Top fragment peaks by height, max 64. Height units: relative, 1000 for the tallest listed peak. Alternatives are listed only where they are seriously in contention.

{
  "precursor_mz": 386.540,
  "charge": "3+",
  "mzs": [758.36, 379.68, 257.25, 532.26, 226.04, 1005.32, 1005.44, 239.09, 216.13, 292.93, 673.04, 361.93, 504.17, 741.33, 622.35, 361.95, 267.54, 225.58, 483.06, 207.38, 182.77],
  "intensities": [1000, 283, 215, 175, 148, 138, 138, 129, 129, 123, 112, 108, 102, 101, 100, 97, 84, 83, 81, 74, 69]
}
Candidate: ALSKPEGHYR - 0.60
Measured neutral mass: 1156.598 Da
Fragment assignments:
ion	m/z
int(SK)	216.13
y6++	379.68
y4+	532.26
y6-NH3+	741.33
y6+	758.36

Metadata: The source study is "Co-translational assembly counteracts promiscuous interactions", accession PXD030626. Derived from Saccharomyces cerevisiae. Sample conditions: material: affinity pull-down eluate. The digest was prepared with trypsin. Which instrument? Orbitrap Fusion Lumos. Multiply charged fragments may be listed at their singly charged m/z, since the data were charge-deconvoluted.